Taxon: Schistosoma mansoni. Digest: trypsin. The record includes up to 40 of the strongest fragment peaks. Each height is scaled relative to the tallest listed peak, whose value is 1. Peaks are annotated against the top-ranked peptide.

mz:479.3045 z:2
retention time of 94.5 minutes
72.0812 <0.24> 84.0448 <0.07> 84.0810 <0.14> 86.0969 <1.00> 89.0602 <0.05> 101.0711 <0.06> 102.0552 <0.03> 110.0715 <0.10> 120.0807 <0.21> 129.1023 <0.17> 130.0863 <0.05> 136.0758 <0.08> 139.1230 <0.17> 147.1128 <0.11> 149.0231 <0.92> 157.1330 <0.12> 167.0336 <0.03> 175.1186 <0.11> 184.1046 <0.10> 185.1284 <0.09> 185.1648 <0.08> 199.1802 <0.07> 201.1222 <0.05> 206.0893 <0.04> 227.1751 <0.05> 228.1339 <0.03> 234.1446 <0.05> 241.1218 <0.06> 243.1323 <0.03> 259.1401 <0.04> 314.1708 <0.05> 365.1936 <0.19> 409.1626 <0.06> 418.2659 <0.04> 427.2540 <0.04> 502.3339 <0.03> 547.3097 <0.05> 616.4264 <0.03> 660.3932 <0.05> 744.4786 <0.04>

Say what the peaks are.
147.1128 y1
234.1446 y2
418.2659 y4
547.3097 y5
660.3932 y6
185.1284 b2
129.1023 y1-H2O
130.0863 y1-NH3
201.1222 y4-NH3++
157.1330 a2
314.1708 IEA internal
427.2540 AIIE internal
84.0448 imm. E-H2O
84.0810 imm. K-NH3
86.0969 imm. L/I
102.0552 imm. E

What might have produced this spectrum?
1. IAIIEALSK 99%

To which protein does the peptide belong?
glutamine--fructose-6-phosphate transaminase (isomerizing) (A0A3Q0KML9), residues 524 to 532.

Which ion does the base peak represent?
Identity of m/z 86.0969: imm. L/I - the immonium ion of leucine or isoleucine.

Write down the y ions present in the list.
y1, y2, y4, y5 and y6.